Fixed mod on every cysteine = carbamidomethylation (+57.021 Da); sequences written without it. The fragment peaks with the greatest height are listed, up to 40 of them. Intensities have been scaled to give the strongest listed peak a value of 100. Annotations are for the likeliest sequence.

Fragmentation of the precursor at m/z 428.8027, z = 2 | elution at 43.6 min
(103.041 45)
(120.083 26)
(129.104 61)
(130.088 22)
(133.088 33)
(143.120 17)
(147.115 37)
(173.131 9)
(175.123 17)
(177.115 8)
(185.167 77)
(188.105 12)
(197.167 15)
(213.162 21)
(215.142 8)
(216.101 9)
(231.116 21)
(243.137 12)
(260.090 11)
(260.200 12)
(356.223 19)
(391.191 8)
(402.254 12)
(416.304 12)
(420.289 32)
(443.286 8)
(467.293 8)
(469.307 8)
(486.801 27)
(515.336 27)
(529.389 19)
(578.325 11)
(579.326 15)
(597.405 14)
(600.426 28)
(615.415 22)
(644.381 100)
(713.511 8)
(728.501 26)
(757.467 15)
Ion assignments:
y1-H2O 129.104
y1 147.115
parent-NH3++ 420.289
y6 728.501
y1-NH3 130.088
y5 615.415
b5 597.405
y2 260.200
b4-NH3 467.293
Likeliest peptide: KIELLIK [0.80]; else KLLELIK [0.15]
Different peptides fit this precursor.
Likely co-fragmented peptide: NTVSGDIALLKR (3+), giving y1 175.123, b2 216.101, y3 416.304, y4 529.389, y5 600.426, y6 713.511

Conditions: Experimental condition: material: bacterial cells; medium: meat simulation medium; time: exponential growth phase. Proteins were cut into peptides with trypsin. The spectra come from Q Exactive HF-X, and fragmentation was by HCD.